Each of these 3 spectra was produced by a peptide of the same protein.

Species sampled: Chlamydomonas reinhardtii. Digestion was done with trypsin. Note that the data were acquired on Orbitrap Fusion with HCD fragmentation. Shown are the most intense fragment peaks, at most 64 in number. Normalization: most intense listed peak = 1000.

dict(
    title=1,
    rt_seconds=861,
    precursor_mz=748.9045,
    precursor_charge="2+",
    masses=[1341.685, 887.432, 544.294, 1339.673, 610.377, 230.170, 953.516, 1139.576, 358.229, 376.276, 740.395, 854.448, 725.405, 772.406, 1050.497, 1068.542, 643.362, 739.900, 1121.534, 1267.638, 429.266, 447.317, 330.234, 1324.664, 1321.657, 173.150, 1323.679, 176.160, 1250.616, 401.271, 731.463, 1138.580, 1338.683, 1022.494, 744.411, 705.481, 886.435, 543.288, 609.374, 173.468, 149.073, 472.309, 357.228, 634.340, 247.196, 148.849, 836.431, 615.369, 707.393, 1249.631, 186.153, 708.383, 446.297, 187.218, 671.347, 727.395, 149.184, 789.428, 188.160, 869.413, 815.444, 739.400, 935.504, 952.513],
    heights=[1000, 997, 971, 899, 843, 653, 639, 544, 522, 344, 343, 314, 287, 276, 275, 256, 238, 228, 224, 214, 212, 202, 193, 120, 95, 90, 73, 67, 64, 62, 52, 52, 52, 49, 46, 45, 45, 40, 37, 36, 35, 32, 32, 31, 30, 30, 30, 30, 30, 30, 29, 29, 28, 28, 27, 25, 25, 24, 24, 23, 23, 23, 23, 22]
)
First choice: [TMT6plex]-QADVEDYAK[TMT6plex]
Conf.: firm
Interpreted peaks: b6 = 887.432, b3 = 544.294, y3 = 610.377, cleaved tag = 230.170, y6 = 953.516, y8 = 1139.576, b1 = 358.229, y1 = 376.276, p-NH3^2+ = 740.395, y5 = 854.448, y4 = 725.405, b5 = 772.406, b7 = 1050.497, y7 = 1068.542, b4 = 643.362, p-H2O^2+ = 739.900, b8 = 1121.534, b2 = 429.266, y2 = 447.317, a1 = 330.234, a2 = 401.271, a7 = 1022.494, a5 = 744.411, y5-H2O = 836.431, a4 = 615.369, y4-H2O = 707.393, y4-NH3 = 708.383, y6-H2O = 935.504

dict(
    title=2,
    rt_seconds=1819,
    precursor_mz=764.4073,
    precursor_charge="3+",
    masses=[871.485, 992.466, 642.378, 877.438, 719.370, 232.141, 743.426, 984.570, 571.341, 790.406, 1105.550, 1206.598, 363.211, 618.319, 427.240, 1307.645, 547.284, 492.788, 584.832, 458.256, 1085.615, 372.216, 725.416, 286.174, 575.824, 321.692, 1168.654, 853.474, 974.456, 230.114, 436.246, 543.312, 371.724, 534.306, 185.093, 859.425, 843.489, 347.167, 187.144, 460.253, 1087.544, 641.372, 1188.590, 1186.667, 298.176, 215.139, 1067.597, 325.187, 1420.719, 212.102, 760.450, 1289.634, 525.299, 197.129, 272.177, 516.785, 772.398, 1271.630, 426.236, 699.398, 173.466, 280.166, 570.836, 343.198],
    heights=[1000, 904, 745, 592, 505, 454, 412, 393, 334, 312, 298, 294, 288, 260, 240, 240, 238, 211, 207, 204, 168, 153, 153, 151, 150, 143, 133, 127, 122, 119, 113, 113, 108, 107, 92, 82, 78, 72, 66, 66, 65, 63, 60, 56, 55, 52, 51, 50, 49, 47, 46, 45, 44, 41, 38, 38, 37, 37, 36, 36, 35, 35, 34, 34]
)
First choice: [TMT6plex]-NNLATQLTTLDSATASLDGR
Conf.: firm
Interpreted peaks: b6 = 871.485, y10 = 992.466, b4 = 642.378, y9 = 877.438, y7 = 719.370, y2 = 232.141, b5 = 743.426, b7 = 984.570, b3 = 571.341, y8 = 790.406, y11 = 1105.550, y12 = 1206.598, y6 = 618.319, y13 = 1307.645, y5 = 547.284, b2 = 458.256, b8 = 1085.615, b5-H2O = 725.416, b9-H2O = 1168.654, b6-H2O = 853.474, y10-H2O = 974.456, internal TQ = 230.114, y9-H2O = 859.425, a6 = 843.489, y3 = 347.167, internal LT-CO = 187.144, y4 = 460.253, y11-H2O = 1087.544, y12-H2O = 1188.590, b9 = 1186.667, internal LT = 215.139, b8-H2O = 1067.597, internal TQL-H2O = 325.187, y14 = 1420.719, internal TQ-H2O = 212.102, y13-H2O = 1289.634, internal LT-H2O = 197.129, y8-H2O = 772.398, internal TQL = 343.198

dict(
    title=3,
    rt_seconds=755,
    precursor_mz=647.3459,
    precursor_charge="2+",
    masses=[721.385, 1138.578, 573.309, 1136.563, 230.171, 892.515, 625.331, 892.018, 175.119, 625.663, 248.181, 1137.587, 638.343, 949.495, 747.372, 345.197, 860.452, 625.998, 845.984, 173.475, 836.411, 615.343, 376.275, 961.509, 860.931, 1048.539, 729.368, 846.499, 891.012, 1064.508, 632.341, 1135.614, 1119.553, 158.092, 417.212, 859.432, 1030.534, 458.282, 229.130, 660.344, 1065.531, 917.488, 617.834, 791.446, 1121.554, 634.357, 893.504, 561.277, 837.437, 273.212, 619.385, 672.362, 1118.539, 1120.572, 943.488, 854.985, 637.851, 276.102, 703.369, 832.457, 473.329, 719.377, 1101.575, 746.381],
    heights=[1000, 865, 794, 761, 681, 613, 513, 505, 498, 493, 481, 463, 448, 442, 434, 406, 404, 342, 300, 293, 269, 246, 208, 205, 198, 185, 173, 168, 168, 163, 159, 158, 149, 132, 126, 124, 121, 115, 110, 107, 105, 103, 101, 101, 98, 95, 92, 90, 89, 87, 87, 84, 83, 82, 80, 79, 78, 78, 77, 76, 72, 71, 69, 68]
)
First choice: [TMT6plex]-DLDSSITSAR
Conf.: firm
Interpreted peaks: y7 = 721.385, b3 = 573.309, cleaved tag = 230.171, y1 = 175.119, p-H2O^2+ = 638.343, y9 = 949.495, b5 = 747.372, b1 = 345.197, b6 = 860.452, y8 = 836.411, b7 = 961.509, b8 = 1048.539, b5-H2O = 729.368, y1-NH3 = 158.092, y4-NH3 = 417.212, b8-H2O = 1030.534, b2 = 458.282, y2-NH3 = 229.130, b4 = 660.344, y6 = 634.357, b7-H2O = 943.488, y7-H2O = 703.369, a6 = 832.457, a5 = 719.377, b9-H2O = 1101.575

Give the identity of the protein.
Uncharacterized protein (CHLRE_06g298500v5, A0A2K3DQR9).

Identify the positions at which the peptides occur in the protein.
QADVEDYAK (46-54), DLDSSITSAR (223-232), NNLATQLTTLDSATASLDGR (554-573).

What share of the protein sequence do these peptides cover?
39 of the 1019 residues, or 4%.